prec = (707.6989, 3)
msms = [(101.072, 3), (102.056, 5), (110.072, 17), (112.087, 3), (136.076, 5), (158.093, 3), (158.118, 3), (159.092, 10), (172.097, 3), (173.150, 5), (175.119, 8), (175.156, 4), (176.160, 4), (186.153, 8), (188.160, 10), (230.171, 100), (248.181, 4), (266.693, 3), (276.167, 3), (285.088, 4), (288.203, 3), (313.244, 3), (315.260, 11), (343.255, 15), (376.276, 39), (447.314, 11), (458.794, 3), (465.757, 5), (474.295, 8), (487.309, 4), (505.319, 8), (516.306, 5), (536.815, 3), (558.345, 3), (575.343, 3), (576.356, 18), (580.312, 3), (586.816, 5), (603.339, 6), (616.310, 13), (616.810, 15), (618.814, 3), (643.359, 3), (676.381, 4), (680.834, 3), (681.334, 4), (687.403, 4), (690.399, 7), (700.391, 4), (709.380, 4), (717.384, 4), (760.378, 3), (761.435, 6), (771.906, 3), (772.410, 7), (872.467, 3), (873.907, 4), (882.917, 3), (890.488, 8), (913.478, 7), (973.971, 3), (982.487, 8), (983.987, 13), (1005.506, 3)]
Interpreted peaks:
- 376.276: y1
- 505.319: y2
- 576.356: y3
- 690.399: y4
- 761.435: y5
- 1005.506: y7
- 343.255: b1
- 474.295: b2
- 603.339: b3
- 717.384: b4
- 465.757: b6++
- 616.310: b8++
- 680.834: b9++
- 487.309: y2-H2O
- 558.345: y3-H2O
- 872.467: y6-H2O
- 913.478: b6-NH3
- 315.260: a1
- 575.343: a3
- 102.056: imm E
- 112.087: imm R-NH3
- 159.092: imm W
- 230.171: cleaved tag
- 616.810: b8++ iso1
- 681.334: b9++ iso1
Sequence: [+229.1629]-LMENGRWDEANAEK[+229.1629] (confidence 99%)
Modifications: a TMT 6/10/11-plex tag on the N-terminus and a TMT 6/10/11-plex tag on K14; Molecular formula: C85[13C]8H147N23[15N]2O29S; Theoretical neutral mass: 2120.0726 Da; Error: +1.1 ppm; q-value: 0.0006; Protein match: Oxysterol-binding protein 1 (Osbp, Q3B7Z2); Residues: 721-734; Observed mass: 2120.075 Da

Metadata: Organism of origin: Mus musculus. The sample: strain: C57BL/6 background; material: tibialis anterior muscle; health: mixed: healthy and Duchenne muscular dystrophy models; time: 16 weeks of age; multiplexed genotypes: wild type, mdx, mdx52 (3 mice each); fraction: IEF fraction 45. Protein cleavage by trypsin. Recorded with HCD fragmentation (instrument: Q Exactive).